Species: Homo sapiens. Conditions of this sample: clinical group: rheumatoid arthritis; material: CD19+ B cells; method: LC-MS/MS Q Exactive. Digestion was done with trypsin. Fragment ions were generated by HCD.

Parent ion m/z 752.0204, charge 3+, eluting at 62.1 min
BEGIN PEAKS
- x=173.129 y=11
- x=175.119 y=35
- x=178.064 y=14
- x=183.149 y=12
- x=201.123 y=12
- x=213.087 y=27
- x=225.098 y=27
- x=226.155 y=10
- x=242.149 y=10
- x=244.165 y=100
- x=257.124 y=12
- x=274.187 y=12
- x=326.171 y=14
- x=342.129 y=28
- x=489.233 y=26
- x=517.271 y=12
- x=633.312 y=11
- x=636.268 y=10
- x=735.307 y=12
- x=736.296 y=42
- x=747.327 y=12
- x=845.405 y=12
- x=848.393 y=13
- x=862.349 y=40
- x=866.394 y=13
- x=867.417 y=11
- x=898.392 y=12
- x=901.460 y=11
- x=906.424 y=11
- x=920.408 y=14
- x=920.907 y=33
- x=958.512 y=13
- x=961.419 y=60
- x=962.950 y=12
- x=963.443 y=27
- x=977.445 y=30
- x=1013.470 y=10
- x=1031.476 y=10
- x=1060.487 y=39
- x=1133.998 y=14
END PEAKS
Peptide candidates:
1) QFYDQALQQAVVDDDANNAK via the M+1 peak | fairly confident
Chemical formula: C96H145N27O36
Calculated mass: 2252.0346 Da
Backbone bonds with an ion: 6 of 19
Species: Homo sapiens
Order not shown by the fragments: Q1-L7, Q8-A10, A16-K20
What each peak is:
ion	m/z
y2-NH3	201.123
y5	517.271
b6-H2O	735.307
b6-NH3	736.296
y7	747.327
b7-H2O	848.393
y8	862.349
b7	866.394
y9	961.419
y10	1060.487